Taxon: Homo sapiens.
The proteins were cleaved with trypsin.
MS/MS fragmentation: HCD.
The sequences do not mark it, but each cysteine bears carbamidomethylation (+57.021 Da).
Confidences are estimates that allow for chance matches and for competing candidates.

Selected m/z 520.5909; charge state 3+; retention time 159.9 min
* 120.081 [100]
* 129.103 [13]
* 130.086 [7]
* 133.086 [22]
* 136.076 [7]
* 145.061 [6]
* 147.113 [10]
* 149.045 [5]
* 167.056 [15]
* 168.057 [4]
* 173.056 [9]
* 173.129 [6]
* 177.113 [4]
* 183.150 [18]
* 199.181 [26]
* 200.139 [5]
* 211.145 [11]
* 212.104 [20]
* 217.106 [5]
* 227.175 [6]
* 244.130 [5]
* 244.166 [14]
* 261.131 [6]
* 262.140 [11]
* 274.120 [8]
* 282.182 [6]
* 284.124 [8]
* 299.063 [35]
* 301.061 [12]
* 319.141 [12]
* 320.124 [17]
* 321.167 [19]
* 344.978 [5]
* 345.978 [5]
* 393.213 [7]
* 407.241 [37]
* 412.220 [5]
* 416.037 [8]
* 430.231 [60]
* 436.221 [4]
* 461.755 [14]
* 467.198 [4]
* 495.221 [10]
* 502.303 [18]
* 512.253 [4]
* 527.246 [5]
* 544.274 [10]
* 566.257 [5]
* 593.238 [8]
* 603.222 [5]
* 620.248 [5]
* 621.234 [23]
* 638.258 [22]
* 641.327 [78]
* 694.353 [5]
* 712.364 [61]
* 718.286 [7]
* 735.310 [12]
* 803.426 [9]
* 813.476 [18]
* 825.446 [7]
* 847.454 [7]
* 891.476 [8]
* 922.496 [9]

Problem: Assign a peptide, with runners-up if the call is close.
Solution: DGFFGNPLAPNPADK (prob. 0.99)

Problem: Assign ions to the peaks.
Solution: 120.081: Imm-F, 641.327: y6, 712.364: y7, 430.231: y4, 621.234: b6-NH3, 638.258: b6, 212.104: int(NP), 321.167: y6^2, 183.150: int(PL-CO), 320.124: b3, 461.755: y9^2, 129.103: y1-H2O, 735.310: b7, 319.141: int(FGN), 211.145: int(PL), 262.140: y2, 147.113: y1, 495.221: int(PNPAD), 544.274: y5, 173.056: b2, 922.496: y9, 284.124: int(PAD), 130.086: y1-NH3, 825.446: y8, 718.286: b7-NH3, 282.182: int(PLA), 145.061: a2, 694.353: y13^2, 620.248: b6-H2O, 527.246: y5-NH3, 244.130: y2-H2O, 412.220: y4-H2O, 467.198: b4

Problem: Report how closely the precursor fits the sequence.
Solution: Calculation gives m/z 520.5878, hence an error of +5.9 ppm.

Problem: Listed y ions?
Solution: y1, y2, y4, y5, y6, y7, y8, y9 and y13.